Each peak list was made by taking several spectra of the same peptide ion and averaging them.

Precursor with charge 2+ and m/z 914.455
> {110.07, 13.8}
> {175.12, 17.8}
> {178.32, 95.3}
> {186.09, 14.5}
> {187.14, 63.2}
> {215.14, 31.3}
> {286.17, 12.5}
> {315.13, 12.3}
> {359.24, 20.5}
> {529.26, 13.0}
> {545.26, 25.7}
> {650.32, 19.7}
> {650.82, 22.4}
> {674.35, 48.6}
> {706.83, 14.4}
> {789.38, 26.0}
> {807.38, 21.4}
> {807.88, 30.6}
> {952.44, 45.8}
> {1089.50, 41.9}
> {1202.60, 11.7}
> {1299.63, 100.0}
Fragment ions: 175.12: y1, 359.24: y3, 674.35: y5, 789.38: y6, 952.44: y7, 1089.50: y8, 545.26: y8 2+, 1299.63: y10, 650.32: y10 2+, 807.38: y13 2+, 215.14: b2, 286.17: b3, 529.26: b5, 187.14: a2, 186.09: internal AN, 315.13: internal ANE, 110.07: Imm-H, 650.82: y10 2+ 13C, 807.88: y13 2+ 13C
Proposed peptide: TIANEPLHYDWEALR
Posterior probability: 99%
Modifications: none; Elemental formula: C83H122N22O25; Calculated mass: 1826.8951 Da; Share of listed intensity explained: 83%; Protein's organism: Escherichia coli; Residues whose order the peaks leave open: T1-I2, N4-E5, P6-L7, W11-E12, A13-L14

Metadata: Organism of origin: Escherichia coli. The fragments were produced by HCD.